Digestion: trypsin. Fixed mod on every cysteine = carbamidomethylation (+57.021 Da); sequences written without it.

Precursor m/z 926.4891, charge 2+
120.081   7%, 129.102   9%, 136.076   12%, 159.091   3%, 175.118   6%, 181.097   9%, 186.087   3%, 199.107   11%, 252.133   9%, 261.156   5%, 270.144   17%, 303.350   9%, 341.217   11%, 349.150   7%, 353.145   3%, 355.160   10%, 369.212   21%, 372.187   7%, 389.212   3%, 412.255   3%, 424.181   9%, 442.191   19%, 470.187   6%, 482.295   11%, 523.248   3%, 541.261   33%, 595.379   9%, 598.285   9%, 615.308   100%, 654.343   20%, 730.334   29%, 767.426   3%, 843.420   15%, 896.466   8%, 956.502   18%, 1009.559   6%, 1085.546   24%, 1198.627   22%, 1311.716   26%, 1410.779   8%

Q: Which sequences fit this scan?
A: GDPTAVLLEILDPEQNK (99%)

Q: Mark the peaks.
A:
129.102,y1-H2O
181.097,int. PT-H2O
199.107,int. PT
252.133,int. PTA-H2O
261.156,y2
270.144,int. PTA
353.145,b4-H2O
355.160,int. PEQ
369.212,int. PTAV
372.187,y3-NH3
389.212,y3
424.181,b5-H2O
442.191,b5
470.187,int. DPEQ
482.295,int. PTAVL
523.248,b6-H2O
541.261,b6
595.379,int. PTAVLL
598.285,y5-NH3
615.308,y5
654.343,b7
730.334,y6
767.426,b8
843.420,y7
896.466,b9
956.502,y8
1009.559,b10
1085.546,y9
1198.627,y10
1311.716,y11
1410.779,y12

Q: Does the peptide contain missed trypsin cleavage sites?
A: Missed cleavages: none.

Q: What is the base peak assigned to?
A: Assignment for m/z 615.308: y5, i.e. the last 5 residues (PEQNK), charge 1+.